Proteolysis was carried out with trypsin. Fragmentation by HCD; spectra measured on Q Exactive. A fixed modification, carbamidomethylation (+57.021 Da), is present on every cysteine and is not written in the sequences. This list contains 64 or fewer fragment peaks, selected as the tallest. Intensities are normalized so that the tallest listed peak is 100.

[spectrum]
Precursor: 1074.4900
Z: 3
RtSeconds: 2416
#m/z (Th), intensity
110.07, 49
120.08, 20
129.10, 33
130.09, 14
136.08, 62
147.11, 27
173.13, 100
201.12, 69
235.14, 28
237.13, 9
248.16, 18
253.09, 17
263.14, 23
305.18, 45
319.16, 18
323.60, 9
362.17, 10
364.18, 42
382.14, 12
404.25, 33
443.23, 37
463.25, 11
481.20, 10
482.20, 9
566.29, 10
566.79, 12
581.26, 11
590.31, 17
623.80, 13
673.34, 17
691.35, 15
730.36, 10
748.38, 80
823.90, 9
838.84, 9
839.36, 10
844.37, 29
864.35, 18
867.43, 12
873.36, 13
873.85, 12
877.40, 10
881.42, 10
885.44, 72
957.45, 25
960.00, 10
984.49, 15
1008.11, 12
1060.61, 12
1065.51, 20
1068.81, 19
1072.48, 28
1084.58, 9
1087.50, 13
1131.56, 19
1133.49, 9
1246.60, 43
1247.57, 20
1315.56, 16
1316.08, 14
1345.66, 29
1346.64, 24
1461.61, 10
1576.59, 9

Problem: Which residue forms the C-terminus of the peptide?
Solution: Lysine [K].

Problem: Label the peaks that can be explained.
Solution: imm H = 110.07, imm F = 120.08, y1-H2O = 129.10, y1-NH3 = 130.09, imm Y = 136.08, y1 = 147.11, a2 = 173.13, b2 = 201.12, internal-VY-CO = 235.14, internal-VH = 237.13, y2 = 248.16, internal-HD = 253.09, internal-VY = 263.14, y3 = 305.18, internal-VDF = 362.17, b3 = 364.18, internal-EHD = 382.14, y4 = 404.25, y9²⁺ = 443.23, b4 = 463.25, internal-VEHD = 481.20, y11²⁺ = 566.29, y6 = 590.31, y12²⁺ = 623.80, y13²⁺ = 673.34, y7 = 691.35, y8-H2O = 730.36, y8 = 748.38, b15²⁺ = 838.84, b7 = 844.37, y9-H2O = 867.43, b16-H2O²⁺ = 873.36, y17²⁺ = 881.42, y9 = 885.44, b8 = 957.45, y10 = 984.49, p-NH3³⁺ = 1068.81, b9 = 1072.48, y11 = 1131.56, y12 = 1246.60, y13 = 1345.66

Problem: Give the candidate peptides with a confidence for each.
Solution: TVYVEHDIDGSEDDTSIVDFVHGTGEVGTK, very high

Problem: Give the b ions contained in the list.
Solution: b2, b3, b4, b7, b8, b9 and b15.

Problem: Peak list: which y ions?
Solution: y1, y2, y3, y4, y6, y7, y8, y9, y10, y11, y12, y13 and y17.

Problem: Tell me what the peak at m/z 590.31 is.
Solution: The ion at m/z 590.31 is y6, corresponding to the last 6 residues (GEVGTK), charge 1+.

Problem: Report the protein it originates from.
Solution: Translation elongation factor EF-3 (DASC09_002270, A0AAV5QDZ7, Saccharomycopsis crataegensis), residues 493 to 522.